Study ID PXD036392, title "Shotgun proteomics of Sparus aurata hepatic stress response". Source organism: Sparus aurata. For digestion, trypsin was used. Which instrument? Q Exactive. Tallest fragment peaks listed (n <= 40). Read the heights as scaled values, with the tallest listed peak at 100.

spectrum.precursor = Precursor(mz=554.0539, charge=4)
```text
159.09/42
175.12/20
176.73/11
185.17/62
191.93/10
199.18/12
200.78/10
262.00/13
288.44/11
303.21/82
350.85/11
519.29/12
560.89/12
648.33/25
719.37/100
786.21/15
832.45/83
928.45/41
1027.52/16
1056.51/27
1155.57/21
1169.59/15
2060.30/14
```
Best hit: LVELRDLWDQLIAETDKR (strong, 90%)
Molecular formula: C98H161N27O31 | Calculated mass: 2212.1852 Da | Precursor error: +0.6 ppm | Matched intensity: 64% | Order not shown by the fragments: L1-L11, T15-D16
Annotated peaks:
159.09	immonium W
175.12	y1
185.17	a2
303.21	y2
519.29	y4
648.33	y5
719.37	y6
832.45	y7